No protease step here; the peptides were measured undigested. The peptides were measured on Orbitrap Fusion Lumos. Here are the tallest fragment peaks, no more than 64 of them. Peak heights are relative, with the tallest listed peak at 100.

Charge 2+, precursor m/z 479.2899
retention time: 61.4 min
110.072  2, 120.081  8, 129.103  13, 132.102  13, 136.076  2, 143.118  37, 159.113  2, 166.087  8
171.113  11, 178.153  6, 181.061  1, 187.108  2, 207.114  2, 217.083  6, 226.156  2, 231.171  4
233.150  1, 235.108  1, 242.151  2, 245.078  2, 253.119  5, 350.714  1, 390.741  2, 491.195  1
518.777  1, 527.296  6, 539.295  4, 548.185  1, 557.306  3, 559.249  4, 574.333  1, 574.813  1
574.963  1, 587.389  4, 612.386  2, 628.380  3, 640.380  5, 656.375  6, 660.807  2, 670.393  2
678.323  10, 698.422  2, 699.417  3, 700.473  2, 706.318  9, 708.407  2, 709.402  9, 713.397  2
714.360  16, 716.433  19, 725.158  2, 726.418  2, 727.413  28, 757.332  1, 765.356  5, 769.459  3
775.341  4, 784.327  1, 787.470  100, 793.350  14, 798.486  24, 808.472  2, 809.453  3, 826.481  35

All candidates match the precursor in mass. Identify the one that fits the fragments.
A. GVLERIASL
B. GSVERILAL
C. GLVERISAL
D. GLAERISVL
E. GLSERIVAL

GLAERISVL, candidate D. Matching the b and y ions to the spectrum gives 2 for A, 2 for B, 4 for C, 11 for D and 5 for E.

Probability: 0.99
What each peak is: 132.102 (y1) | 143.118 (a2) | 159.113 (internal SV-CO) | 171.113 (b2) | 187.108 (internal SV) | 231.171 (y2) | 242.151 (b3) | 527.296 (b5) | 587.389 (y5) | 612.386 (a6) | 640.380 (b6) | 698.422 (y6-H2O) | 699.417 (a7) | 709.402 (b7-H2O) | 716.433 (y6) | 727.413 (b7) | 769.459 (y7-H2O) | 787.470 (y7) | 798.486 (a8) | 808.472 (b8-H2O) | 809.453 (b8-NH3) | 826.481 (b8)